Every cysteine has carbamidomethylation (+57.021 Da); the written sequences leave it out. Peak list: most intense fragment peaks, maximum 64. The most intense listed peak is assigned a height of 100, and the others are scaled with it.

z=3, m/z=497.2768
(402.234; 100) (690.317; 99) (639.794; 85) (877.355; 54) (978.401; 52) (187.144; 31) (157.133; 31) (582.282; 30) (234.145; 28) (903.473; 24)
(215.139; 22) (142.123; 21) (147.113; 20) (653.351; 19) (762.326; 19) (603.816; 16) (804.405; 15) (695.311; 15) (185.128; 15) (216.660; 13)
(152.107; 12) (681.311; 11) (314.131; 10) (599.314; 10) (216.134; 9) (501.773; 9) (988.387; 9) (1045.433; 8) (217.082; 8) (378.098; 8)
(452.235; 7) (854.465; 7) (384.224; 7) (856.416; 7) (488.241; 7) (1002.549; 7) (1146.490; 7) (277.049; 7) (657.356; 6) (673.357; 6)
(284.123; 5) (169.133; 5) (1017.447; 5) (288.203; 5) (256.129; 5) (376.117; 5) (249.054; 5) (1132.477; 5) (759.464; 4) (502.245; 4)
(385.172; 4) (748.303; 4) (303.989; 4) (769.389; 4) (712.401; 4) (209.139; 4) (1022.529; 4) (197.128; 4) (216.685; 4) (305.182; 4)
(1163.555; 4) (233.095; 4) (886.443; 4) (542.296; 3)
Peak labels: {"147.113": "y1", "854.465": "y8", "653.351": "y13²⁺", "185.128": "b2", "1022.529": "b11", "157.133": "a2"}
Best candidate: ALVGASHGITDLAHK (0.90)
Modified residues: none | Chemical formula: C65H108N20O20 | Calculated mass: 1488.8049 Da | Bond coverage: 4 of 14 | From protein: Methyltransferase like 27 (METTL27, A0A3Q1LLI2) | Precursor neutral mass: 1488.809 Da

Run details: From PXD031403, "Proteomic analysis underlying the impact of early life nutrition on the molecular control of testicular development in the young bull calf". Species of origin: Bos taurus. Sample conditions: material: testes parenchyma. Protease used: trypsin. Fragmentation by HCD; spectra measured on Q Exactive.